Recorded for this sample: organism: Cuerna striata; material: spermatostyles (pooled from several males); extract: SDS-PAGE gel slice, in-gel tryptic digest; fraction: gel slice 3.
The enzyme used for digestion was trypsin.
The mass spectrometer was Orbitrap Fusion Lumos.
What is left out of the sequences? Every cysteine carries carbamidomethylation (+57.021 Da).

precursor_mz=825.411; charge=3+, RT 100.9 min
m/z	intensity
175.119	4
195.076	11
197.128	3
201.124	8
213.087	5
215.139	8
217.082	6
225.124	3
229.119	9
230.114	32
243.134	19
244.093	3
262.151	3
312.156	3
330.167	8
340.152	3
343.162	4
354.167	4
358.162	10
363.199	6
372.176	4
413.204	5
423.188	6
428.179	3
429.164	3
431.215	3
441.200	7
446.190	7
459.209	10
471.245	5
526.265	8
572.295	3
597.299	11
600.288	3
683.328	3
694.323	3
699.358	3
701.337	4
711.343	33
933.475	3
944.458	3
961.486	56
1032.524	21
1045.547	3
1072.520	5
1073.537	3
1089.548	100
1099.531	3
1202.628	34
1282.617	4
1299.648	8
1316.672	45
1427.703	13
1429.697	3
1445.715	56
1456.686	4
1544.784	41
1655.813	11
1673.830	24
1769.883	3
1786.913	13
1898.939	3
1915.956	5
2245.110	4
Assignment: TQTDLELEVENLGAHLNAYTSR (confident)
Mods: none; Elemental formula: C105H168N30O39; Monoisotopic mass: 2473.2085 Da; Bonds covered: 18 of 21; Source protein: Mitochondrial-processing peptidase subunit beta (g.26414, A0A1B6GLP2); Measured neutral mass: 2473.211 Da
Fragment matches: y1 +R (175.119) | y2 +S (262.151) | y3 +T (363.199) | y4 +Y (526.265) | y5 +A (597.299) | y6 +N (711.343) | y8 +HL (961.486) | y9 +A (1032.524) | y10 +G (1089.548) | y11 +L (1202.628) | y12 +N (1316.672) | y13 +E (1445.715) | y14 +V (1544.784) | y15 +E (1673.830) | y16 +L (1786.913) | y17 +E (1915.956) | y20 +TDL (2245.110) | b2 +TQ (230.114) | b4 +TD (446.190) | y6-17 (694.323) | y8-17 (944.458) | y12-17 (1299.648) | y13-18 (1427.703) | y15-18 (1655.813) | y16-17 (1769.883) | y17-17 (1898.939) | b2-17 (213.087) | b4-18 (428.179) | b4-17 (429.164) | internal-DL-28 (201.124) | internal-LE-28 (215.139) | internal-TD (217.082) | internal-LE-18 (225.124) | internal-DL (229.119) | internal-LE (243.134) | internal-EN (244.093) | internal-TDL-18 (312.156) | internal-TDL (330.167) | internal-DLE-18 (340.152) | internal-VEN (343.162) | internal-ELE-18 (354.167) | internal-DLE (358.162) | internal-ELE (372.176) | internal-AYTS (423.188) | internal-TDLE (459.209) | internal-DLEL (471.245)